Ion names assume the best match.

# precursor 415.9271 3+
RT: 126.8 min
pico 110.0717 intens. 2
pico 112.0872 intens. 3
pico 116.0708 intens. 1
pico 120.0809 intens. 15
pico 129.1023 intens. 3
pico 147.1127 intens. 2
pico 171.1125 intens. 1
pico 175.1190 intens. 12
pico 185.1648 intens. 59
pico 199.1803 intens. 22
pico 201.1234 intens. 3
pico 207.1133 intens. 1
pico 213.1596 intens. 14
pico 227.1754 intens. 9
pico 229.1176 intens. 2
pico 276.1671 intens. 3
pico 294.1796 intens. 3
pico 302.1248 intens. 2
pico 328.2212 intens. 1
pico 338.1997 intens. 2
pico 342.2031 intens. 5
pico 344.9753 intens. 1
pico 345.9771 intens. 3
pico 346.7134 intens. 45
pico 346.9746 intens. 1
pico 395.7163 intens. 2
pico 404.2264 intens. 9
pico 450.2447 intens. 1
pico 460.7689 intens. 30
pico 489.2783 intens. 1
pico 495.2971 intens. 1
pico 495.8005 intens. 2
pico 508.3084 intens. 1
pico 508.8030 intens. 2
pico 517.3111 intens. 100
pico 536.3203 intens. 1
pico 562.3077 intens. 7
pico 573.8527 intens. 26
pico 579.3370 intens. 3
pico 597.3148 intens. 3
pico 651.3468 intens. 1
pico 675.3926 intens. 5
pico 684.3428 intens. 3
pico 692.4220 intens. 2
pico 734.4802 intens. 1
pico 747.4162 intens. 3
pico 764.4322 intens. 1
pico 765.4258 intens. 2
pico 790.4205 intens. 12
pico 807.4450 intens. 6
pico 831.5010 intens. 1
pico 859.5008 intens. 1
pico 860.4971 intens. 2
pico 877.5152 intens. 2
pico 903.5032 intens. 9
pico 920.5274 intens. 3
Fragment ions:
175.1190  y1
276.1671  y2
579.3370  y4
692.4220  y5
346.7134  y5++
807.4450  y6
404.2264  y6++
920.5274  y7
460.7689  y7++
517.3111  y8++
573.8527  y9++
213.1596  b2
562.3077  y4-NH3
675.3926  y5-NH3
338.1997  y5-NH3++
790.4205  y6-NH3
395.7163  y6-NH3++
903.5032  y7-NH3
508.3084  y8-H2O++
508.8030  y8-NH3++
185.1648  a2
199.1803  int. II-CO
201.1234  int. LD-CO
227.1754  int. II
229.1176  int. LD
342.2031  int. ILD
112.0872  R-NH3 immonium
120.0809  F immonium
Candidate peptides: {"VIILDLFRTR": 0.99}
Modifications: none | Molecular formula: C58H100N16O14 | Precursor error: -0.8 ppm | Share of listed intensity explained: 89% | Bond coverage: 8 of 9 | Observed mass: 1244.759 Da | Residues the ladder does not order: F7-R8

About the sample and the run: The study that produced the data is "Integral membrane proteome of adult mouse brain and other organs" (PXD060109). The sample under study is from Mus musculus. The sample: genotype: wild type; material: kidney; extract: integral membrane fraction (carbonate-extracted); time: adult. The peptides result from digestion with trypsin.